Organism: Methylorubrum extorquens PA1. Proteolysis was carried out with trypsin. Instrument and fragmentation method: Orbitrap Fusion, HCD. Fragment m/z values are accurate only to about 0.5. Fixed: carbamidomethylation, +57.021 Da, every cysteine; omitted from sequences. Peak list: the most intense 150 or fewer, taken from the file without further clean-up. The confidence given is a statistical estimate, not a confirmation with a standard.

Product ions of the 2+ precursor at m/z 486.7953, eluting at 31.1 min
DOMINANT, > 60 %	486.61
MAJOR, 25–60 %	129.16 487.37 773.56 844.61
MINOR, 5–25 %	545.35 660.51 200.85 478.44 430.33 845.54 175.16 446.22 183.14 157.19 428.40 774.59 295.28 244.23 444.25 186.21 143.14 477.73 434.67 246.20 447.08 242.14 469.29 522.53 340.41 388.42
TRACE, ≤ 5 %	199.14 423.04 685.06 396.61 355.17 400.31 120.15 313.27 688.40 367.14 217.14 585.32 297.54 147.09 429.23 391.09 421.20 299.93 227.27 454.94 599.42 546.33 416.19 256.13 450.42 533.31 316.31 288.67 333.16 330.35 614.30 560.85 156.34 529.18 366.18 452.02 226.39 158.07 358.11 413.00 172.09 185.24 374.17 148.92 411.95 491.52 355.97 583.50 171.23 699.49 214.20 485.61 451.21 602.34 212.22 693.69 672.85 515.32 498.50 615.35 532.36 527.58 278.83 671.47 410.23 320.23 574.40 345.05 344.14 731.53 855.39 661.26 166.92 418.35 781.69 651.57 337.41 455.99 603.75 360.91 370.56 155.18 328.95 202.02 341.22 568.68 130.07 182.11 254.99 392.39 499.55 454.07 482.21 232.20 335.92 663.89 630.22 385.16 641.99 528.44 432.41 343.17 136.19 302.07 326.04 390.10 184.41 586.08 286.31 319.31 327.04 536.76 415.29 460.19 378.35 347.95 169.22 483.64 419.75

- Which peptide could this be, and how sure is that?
  KALDVLTGR - 0.99

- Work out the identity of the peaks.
  175.16 is y1; 232.20 is y2; 333.16 is y3; 446.22 is y4; 545.35 is y5; 660.51 is y6; 773.56 is y7; 844.61 is y8; 423.04 is y8^2+; 313.27 is b3; 157.19 is y1-18; 183.14 is b2-17; 295.28 is b3-18; 546.33 is y5 iso1; 774.59 is y7 iso1; 845.54 is y8 iso1

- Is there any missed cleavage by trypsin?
  Yes, 1; the enzyme did not cut after K1.

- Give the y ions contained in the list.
  y1, y2, y3, y4, y5, y6, y7 and y8.